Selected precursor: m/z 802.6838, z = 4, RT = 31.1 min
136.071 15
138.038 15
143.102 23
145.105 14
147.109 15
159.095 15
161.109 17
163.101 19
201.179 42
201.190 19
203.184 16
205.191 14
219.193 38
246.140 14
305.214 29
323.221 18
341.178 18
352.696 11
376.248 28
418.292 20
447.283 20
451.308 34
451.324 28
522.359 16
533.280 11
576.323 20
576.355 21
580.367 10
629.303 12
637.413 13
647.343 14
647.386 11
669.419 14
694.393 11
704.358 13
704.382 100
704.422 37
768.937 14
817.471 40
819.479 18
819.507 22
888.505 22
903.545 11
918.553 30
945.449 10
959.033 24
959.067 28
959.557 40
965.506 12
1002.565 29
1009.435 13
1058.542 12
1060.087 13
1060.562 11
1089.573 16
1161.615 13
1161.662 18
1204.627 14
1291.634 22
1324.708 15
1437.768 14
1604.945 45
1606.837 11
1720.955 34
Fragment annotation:
| m/z | ion |
|---|---|
| 451.32 | y(1) |
| 522.36 | y(2) |
| 1437.77 | y(10) |
| 1720.96 | y(13) |
| 959.03 | y(15)++ |
| 1002.57 | y(16)++ |
| 376.25 | b(1) |
| 447.28 | b(2) |
| 576.32 | b(3) |
| 704.38 | b(5) |
| 817.47 | b(6) |
| 888.51 | b(7) |
| 1204.63 | b(10) |
| 1291.63 | b(11) |
| 576.36 | y(3)-NH3 |
| 305.21 | cleaved tag |
ID: (+304.21)-AAEAGIADSNSPVAIVRPAEFEDAAK(+304.21)
Estimated probability: 90%
Not ruled out: none found
Mods: an iTRAQ 8-plex tag on the N-terminus and an iTRAQ 8-plex tag on K26; Molecular formula: C126[13C]14H227N37[15N]2O46; Error: +0.9 ppm; Bond coverage: 12 of 25; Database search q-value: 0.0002; Protein's organism: Arachis hypogaea

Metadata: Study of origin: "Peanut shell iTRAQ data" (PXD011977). Species sampled: Arachis hypogaea. Sample conditions: run type: fraction series; material: shell; extract: high-pH reversed-phase peptide fraction; itraq channels: mixed treatment conditions. Protein digestion was performed with trypsin. Spectra were acquired on TripleTOF 5600.